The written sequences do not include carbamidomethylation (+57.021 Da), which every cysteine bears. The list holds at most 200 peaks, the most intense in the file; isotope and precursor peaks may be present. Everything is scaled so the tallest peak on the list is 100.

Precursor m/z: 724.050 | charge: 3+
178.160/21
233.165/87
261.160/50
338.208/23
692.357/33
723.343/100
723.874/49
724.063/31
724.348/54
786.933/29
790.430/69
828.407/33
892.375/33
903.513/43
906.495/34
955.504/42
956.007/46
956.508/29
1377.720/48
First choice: FLGGTFVASGGTTALDSAIEKK
Reliability: 0.60
Close rivals: something else, probability 0.40
What each peak is:
* 233.165 = a(2)
* 790.430 = y(7)
* 261.160 = b(2)
* 1377.720 = y(14)
* 956.007 = y(20)++ M+1
* 903.513 = y(8)
* 955.504 = y(20)++
* 956.508 = y(20)++ M+2
* 338.208 = y(6)++

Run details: Organism: Aquifex aeolicus. Sample conditions: strain: VF5; material: cells; medium: SME mineral medium with H2/CO2 and thiosulfate; time: late exponential phase; extract: soluble fraction. Enzyme: trypsin. Fragmentation was carried out by HCD, with Q Exactive as the instrument.